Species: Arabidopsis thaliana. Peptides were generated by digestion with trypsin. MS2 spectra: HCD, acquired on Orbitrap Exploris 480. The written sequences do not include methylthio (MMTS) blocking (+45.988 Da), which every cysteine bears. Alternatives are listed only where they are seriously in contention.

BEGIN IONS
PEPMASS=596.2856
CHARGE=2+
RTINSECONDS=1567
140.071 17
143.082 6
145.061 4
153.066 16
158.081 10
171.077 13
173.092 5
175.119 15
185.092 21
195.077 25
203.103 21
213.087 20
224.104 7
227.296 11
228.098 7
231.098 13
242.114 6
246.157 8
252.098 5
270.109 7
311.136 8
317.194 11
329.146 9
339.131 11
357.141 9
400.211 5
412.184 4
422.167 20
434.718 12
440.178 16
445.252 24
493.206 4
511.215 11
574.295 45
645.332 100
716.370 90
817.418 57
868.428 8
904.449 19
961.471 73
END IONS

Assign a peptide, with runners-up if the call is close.
- ETGSTAAEQAAR, probability 0.99

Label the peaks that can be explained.
143.082: internal AA, 145.061: internal GS, 173.092: internal TA, 175.119: y1+, 203.103: a2+, 213.087: b2-H2O+, 231.098: b2+, 246.157: y2+, 270.109: b3-H2O+, 311.136: internal AEQ-H2O, 317.194: y3+, 329.146: internal AEQ, 357.141: b4-H2O+, 400.211: y8-H2O++, 445.252: y4+, 574.295: y5+, 645.332: y6+, 716.370: y7+, 817.418: y8+, 904.449: y9+, 961.471: y10+

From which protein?
(thale cress) hypothetical protein (AT9943_LOCUS9247, A0A7G2EGW6), residues 632 to 643 (shared; other genes: 5).